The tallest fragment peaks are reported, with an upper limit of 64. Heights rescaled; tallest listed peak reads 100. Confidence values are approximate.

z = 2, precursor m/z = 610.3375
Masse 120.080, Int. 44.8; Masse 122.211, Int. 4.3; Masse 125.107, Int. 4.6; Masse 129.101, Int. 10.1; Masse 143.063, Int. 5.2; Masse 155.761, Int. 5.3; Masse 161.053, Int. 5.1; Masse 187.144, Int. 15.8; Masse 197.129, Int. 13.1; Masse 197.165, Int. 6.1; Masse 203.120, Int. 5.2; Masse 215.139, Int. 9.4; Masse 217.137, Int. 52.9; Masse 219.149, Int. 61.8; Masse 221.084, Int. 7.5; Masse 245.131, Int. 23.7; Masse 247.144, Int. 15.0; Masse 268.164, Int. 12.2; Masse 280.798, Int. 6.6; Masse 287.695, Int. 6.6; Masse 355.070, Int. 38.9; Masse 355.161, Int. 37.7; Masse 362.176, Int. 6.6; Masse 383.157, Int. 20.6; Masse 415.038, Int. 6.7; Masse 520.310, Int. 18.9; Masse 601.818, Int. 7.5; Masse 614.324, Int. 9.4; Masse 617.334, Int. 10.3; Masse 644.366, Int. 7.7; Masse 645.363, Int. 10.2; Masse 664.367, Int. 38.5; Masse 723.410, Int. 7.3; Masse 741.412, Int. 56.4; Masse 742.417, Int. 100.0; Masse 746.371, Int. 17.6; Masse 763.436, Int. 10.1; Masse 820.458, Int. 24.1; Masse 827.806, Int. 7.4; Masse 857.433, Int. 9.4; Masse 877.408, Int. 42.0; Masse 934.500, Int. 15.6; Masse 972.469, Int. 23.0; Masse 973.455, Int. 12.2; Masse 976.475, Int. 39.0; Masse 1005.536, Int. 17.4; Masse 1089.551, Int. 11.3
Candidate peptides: {"LTANGVGSPIYK": "99%"}
Modifications: none | Elemental formula: C55H90N14O17 | Explained intensity: 21% | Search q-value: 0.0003 | From protein: WD-40 repeat-containing protein MSI4 (MSI4, O22607) | Location: 370-381 | Measured neutral mass: 1218.660 Da | Residues the ladder does not order: L1-T2, G7-S8, P9-K12
Explained peaks: y1-H2O 129.101 | a2 187.144 | b2-H2O 197.129 | b2 215.139 | b3-H2O 268.164 | y4 520.310 | y6 664.367 | y7 763.436 | y8 820.458 | y9 934.500 | y10 1005.536 | y11-NH3 1089.551

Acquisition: The sample under study is from Arabidopsis thaliana. Sample details: material: leaf; extract: anti-GFP immunoprecipitate, on-bead tryptic digest. Digestion: trypsin. Recorded on LTQ Orbitrap.